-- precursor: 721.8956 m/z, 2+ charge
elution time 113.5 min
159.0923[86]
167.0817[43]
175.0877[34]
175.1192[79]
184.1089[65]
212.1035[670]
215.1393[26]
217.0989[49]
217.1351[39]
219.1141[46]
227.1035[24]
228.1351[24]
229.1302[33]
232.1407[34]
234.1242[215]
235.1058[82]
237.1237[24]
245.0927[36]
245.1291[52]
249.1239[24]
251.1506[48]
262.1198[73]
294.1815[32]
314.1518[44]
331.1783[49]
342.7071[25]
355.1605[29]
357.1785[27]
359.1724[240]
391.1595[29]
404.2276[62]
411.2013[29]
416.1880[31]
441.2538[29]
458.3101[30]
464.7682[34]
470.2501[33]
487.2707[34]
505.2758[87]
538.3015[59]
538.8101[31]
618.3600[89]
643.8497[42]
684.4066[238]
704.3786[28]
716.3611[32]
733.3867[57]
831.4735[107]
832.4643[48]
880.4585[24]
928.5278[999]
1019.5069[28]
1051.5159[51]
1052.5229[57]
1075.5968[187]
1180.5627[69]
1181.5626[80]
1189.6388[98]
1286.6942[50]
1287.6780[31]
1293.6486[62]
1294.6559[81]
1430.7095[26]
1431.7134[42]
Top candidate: GVPNFPFPELLGR
Certainty: 99%
Modifications: none | Chemical formula: C69H103N17O17 | Share of listed intensity explained: 42% | Protein match: Uncharacterized protein (101740747, A0A8R2AL40) | Order not shown by the fragments: G1-V2, P8-E9
Fragment ions:
- 175.1192: y1
- 232.1407: y2
- 342.7071: y6(2+)
- 359.1724: internal PNF
- 458.3101: y4
- 464.7682: y8(2+)
- 538.3015: y9(2+)
- 643.8497: y11(2+)
- 684.4066: y6
- 831.4735: y7
- 928.5278: y8
- 1075.5968: y9
- 1189.6388: y10
- 1286.6942: y11
Likely co-fragmented peptide: NFELNIHLEGNFDLTGATR (3+), giving b2 262.1198, b3 391.1595, y4 404.2276, y5 505.2758, y6 618.3600, y7 733.3867, y8 880.4585, y10 1051.5159, y11 1180.5627, y12 1293.6486, y13 1430.7095

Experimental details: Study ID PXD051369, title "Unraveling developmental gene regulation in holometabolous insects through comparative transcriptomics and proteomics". Material from Bombyx mori was analysed. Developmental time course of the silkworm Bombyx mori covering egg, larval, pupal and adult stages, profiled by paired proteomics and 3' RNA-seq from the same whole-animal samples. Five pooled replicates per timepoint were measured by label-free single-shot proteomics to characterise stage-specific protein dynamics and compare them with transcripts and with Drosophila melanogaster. Recorded for this sample: material: whole animal; time: pupa, day 3 post-pupation; stage: pupa. Digestion was done with trypsin. Spectra were recorded on Orbitrap Exploris 480 using HCD fragmentation.